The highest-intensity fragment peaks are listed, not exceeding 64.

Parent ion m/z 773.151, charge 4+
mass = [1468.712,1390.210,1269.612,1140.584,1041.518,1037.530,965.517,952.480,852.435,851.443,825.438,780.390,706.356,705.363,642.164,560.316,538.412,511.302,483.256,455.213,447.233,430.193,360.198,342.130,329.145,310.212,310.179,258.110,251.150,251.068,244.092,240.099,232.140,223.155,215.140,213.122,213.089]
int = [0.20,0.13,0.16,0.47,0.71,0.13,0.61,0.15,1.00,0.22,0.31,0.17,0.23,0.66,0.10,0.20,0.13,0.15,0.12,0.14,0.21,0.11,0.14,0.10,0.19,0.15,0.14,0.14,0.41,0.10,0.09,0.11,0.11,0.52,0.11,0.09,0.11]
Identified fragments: 232.140 y2, 360.198 y3, 447.233 y4, 560.316 y5, 825.438 y7, 1041.518 y9, 1140.584 y10, 1269.612 y11, 1468.712 y13, 251.150 b2, 705.363 b6, 852.435 b7, 965.517 b8, 483.256 b8^2, 223.155 a2, 213.089 internal PD, 215.140 internal LT, 240.099 internal EQ-18, 258.110 internal EQ, 329.145 internal AEQ, 342.130 internal PDE, 430.193 internal TAEQ, 455.213 internal IPDE
Best candidate: HIPDEIFLLTAEQIAQEVSEQHLSQGR at M+1, 0.90
Formula: C135H214N38O45 | Calculated monoisotopic mass: 3087.5625 Da | Source protein: NADP-dependent malic enzyme, mitochondrial (ME3, Q16798) | Organism: Homo sapiens | Measured neutral mass: 3088.575 Da (M+1 peak)

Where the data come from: Derived from Homo sapiens. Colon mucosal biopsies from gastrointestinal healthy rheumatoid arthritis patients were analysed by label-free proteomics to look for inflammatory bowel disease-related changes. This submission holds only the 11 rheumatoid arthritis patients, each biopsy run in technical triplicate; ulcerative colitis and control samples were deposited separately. Protease used: trypsin. The method of fragmentation was HCD.